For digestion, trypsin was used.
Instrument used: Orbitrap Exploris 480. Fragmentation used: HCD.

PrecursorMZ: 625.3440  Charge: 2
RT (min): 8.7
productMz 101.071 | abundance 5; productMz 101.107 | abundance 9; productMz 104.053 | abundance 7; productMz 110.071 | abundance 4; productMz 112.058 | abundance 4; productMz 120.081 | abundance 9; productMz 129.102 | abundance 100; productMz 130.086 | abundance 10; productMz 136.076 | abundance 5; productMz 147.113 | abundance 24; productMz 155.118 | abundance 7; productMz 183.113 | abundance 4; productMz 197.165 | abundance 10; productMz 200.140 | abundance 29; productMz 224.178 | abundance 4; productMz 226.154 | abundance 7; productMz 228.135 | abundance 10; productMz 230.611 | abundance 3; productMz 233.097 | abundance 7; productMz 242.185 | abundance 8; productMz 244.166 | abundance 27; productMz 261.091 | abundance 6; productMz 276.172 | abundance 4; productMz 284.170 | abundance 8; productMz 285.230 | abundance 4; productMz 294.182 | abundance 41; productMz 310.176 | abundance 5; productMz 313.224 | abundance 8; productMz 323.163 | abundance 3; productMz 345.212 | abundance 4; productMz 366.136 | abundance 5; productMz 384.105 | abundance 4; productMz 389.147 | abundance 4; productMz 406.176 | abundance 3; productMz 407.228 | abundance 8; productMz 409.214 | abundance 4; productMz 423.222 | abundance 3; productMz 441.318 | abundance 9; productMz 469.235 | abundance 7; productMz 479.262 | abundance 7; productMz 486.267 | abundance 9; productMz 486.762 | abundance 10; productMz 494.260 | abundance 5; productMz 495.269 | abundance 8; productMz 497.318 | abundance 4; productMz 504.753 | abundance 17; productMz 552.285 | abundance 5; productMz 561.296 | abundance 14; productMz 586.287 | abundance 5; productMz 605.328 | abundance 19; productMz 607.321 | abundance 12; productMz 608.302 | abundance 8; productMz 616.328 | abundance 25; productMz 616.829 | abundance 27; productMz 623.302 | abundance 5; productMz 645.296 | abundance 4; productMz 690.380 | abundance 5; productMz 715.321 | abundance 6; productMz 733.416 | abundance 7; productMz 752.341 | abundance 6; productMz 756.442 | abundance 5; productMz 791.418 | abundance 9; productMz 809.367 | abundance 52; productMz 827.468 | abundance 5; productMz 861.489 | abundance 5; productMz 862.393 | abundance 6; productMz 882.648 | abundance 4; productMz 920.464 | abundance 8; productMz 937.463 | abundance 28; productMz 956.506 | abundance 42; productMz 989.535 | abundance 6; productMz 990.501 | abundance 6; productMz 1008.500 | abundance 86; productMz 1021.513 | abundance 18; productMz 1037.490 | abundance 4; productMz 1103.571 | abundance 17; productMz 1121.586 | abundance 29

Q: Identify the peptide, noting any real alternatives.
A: KIAKGEEAEFK (prob. 99%)

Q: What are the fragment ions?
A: 101.107: a1, 120.081: F immonium, 129.102: y1-H2O, 130.086: y1-NH3, 147.113: y1, 200.140: internal-AK, 224.178: b2-H2O, 242.185: b2, 276.172: y2-H2O, 285.230: a3, 294.182: y2, 313.224: b3, 423.222: y3, 441.318: b4, 469.235: y8^2, 494.260: y4, 504.753: y9^2, 552.285: b10^2, 561.296: y10^2, 616.829: parent-NH3^2, 623.302: y5, 752.341: y6, 809.367: y7, 827.468: b8, 937.463: y8, 956.506: b9, 1008.500: y9, 1103.571: b10, 1121.586: y10
Probable co-eluting peptide: MEQQKPYTPK [z=2] - 244.166: y2, 261.091: b2, 345.212: y3, 389.147: b3, 605.328: y5, 989.535: y8